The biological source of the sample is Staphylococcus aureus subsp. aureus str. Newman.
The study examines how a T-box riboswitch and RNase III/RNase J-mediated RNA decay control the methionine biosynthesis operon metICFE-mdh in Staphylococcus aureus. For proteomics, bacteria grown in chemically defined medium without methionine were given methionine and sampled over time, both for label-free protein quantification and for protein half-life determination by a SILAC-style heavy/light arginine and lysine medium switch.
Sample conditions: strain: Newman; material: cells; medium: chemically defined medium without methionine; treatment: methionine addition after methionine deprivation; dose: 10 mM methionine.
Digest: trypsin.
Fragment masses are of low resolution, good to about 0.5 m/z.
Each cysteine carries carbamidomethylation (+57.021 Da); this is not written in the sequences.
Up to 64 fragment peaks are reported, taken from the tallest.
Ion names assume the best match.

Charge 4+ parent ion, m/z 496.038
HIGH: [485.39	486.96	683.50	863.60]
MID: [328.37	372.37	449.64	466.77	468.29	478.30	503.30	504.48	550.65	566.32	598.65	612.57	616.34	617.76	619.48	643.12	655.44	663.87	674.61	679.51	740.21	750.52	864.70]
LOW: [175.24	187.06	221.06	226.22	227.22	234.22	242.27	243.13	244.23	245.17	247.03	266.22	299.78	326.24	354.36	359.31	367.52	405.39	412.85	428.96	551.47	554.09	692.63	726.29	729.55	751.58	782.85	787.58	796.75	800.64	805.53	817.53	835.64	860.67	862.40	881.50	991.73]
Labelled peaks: y2 at 244.23 | y3 at 372.37 | y4 at 485.39 | y5^2 at 299.78 | y6 at 655.44 | y6^2 at 328.37 | y7 at 726.29 | y9^2 at 486.96 | y11^3 at 405.39 | y12^2 at 643.12 | y13^3 at 466.77 | b2 at 187.06 | b8 at 881.50 | b12^2 at 663.87 | b13^2 at 692.63 | b17^3 at 612.57 | y2-H2O at 226.22 | y3-H2O at 354.36 | y4-NH3 at 468.29 | b5-H2O at 566.32 | b6-H2O at 679.51 | b7-H2O at 750.52 | b8-H2O at 863.60 | b9-H2O at 991.73 | b10-H2O^2 at 554.09 | b11-H2O^2 at 619.48 | b13-H2O^2 at 683.50 | b14-H2O^2 at 740.21 | b16-H2O^2 at 860.67 | y5 or y11-H2O^2 at 598.65 | b7-H2O 13C at 751.58 | b8-H2O 13C at 864.70
Ranking:
1. EGFHILAIKDMAGLLKPK (0.99)
Monoisotopic mass: 1980.1230 Da
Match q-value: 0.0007
Source protein: Pyruvate carboxylase (pycA, A0A0H3JRU9)
Position in protein: 704-721
Species: Staphylococcus aureus
Observed mass: 1980.123 Da